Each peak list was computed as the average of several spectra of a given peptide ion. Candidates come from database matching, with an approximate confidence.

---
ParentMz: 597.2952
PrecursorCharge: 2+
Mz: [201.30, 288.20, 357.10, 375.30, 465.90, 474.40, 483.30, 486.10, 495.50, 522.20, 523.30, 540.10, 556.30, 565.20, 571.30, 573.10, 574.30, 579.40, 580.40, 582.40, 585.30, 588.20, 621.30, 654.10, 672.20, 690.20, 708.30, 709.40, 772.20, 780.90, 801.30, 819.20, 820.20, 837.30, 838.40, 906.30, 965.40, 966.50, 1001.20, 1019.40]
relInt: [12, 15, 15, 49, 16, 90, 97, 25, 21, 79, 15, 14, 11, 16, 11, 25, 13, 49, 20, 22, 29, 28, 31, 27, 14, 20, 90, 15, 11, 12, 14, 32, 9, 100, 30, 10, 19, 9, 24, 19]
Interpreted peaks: 288.20 -> y2; 375.30 -> y3; 522.20 -> y4; 621.30 -> y5; 708.30 -> y6; 837.30 -> y7; 965.40 -> y8; 483.30 -> y8²⁺; 357.10 -> b3; 486.10 -> b4; 573.10 -> b5; 672.20 -> b6; 819.20 -> b7; 906.30 -> b8; 1019.40 -> b9; 801.30 -> b7-H2O; 588.20 -> prec-H2O²⁺; 523.30 -> y4 M+1; 709.40 -> y6 M+1; 820.20 -> b7 M+1; 838.40 -> y7 M+1; 966.50 -> y8 M+1
Suggested sequence: DLQESVM[+15.9949]SIR
How sure: 99%
Chemical formula: C48H84N14O19S | Protein: Chemotaxis protein CheA (cheA, P07363) | Residues the ladder does not order: D1-L2

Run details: The biological source of the sample is Escherichia coli. Fragmentation technique: CID. Fragment tolerance: 0.5 m/z.